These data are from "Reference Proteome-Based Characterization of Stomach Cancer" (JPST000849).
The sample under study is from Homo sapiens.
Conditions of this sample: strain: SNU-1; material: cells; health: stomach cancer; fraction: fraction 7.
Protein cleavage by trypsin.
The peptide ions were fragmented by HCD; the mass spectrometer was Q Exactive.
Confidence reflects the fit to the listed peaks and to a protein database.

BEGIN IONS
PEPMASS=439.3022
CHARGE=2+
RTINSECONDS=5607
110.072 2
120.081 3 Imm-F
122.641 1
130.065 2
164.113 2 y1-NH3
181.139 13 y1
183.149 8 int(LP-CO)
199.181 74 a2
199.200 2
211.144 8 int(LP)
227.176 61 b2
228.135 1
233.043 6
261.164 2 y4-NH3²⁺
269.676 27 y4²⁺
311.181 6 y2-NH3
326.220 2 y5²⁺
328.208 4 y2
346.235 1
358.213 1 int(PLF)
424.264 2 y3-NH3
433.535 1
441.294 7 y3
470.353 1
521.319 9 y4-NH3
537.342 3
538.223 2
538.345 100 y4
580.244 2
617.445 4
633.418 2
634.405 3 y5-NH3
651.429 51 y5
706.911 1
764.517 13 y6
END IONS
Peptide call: LLLPLFR[+6.0201] - low / ILLPLFR[+6.0201] - low
These differ only by I and L, which have the same mass.
Measured neutral mass: 876.590 Da